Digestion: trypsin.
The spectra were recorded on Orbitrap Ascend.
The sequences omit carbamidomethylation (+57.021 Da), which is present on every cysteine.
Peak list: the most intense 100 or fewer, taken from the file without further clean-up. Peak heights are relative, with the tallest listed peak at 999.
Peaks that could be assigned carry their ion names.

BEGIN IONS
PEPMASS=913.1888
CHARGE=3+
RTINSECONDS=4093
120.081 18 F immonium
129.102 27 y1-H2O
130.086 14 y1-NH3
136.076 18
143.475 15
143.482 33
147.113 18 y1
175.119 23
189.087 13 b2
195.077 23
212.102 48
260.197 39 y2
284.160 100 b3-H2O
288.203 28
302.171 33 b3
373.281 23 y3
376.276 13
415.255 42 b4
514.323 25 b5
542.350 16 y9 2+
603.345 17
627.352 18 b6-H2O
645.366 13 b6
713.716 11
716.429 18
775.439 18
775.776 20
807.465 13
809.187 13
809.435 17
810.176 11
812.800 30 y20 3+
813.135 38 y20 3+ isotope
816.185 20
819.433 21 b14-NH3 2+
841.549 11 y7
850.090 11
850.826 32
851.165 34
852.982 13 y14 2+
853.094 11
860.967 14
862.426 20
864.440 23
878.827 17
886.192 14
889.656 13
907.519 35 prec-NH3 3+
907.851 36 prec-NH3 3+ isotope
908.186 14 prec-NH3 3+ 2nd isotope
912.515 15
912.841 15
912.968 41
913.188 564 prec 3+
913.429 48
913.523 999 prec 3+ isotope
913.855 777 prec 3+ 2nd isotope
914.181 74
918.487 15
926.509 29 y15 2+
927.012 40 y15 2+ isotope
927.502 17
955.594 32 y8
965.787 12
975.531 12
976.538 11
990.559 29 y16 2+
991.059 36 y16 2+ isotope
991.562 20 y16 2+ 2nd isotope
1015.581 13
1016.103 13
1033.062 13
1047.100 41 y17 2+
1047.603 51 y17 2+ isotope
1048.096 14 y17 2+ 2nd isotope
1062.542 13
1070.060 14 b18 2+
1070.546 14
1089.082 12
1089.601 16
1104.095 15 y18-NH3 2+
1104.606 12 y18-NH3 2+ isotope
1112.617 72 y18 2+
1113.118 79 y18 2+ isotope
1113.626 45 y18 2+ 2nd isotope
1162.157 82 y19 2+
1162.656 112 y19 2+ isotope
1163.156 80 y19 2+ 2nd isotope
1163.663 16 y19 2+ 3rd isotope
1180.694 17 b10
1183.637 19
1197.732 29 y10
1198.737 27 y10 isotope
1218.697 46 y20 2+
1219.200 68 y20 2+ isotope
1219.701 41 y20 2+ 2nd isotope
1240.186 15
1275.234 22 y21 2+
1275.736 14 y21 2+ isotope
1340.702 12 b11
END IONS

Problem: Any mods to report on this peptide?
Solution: None to report.

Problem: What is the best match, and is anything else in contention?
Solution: STIIVMLKFFCSINKNNQLLLIK, probability 99%